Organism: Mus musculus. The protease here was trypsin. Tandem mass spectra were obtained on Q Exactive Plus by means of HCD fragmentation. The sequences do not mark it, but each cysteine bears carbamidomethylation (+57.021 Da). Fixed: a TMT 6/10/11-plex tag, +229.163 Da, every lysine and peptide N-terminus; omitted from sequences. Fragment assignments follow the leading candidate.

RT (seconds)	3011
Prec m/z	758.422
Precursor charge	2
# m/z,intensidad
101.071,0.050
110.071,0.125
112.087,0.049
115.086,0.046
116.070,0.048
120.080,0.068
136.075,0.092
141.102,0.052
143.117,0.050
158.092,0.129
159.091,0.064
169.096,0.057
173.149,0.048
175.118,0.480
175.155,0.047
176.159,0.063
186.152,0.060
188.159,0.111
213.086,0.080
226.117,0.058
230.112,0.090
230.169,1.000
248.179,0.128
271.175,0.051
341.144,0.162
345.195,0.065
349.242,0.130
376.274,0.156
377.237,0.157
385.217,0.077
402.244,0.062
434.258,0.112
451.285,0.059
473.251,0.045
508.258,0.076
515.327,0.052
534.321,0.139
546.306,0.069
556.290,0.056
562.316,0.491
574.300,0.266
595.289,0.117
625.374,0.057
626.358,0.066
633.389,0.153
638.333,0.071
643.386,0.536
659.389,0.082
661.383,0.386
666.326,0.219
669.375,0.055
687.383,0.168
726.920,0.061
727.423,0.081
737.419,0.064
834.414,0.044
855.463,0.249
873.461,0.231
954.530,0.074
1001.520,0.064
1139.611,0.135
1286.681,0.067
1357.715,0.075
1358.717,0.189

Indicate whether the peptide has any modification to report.
No, none to report.

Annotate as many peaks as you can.
101.071 imm(Q) | 112.087 imm(R-NH3) | 120.080 imm(F) | 158.092 y1-NH3 | 175.118 y1 | 213.086 PD internal | 230.169 tag ion | 271.175 y2-NH3 | 341.144 PDQ internal | 349.242 a1 | 377.237 b1 | 385.217 y4-NH3 | 402.244 y4 | 434.258 b2 | 515.327 y5 | 534.321 a3 | 562.316 b3 | 626.358 y6-NH3 | 633.389 a4 | 643.386 y6 | 661.383 b4 | 855.463 y8 | 873.461 b6 | 954.530 y9 | 1001.520 b7 | 1139.611 y11

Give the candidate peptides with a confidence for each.
- FGQVPDQLGGLR | 99%

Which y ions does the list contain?
y1, y4, y5, y6, y8, y9 and y11.

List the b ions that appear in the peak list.
b1, b2, b3, b4, b6 and b7.

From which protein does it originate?
Guanine nucleotide-exchange factor SEC12 (Preb, Q9WUQ2), residues 252 to 263.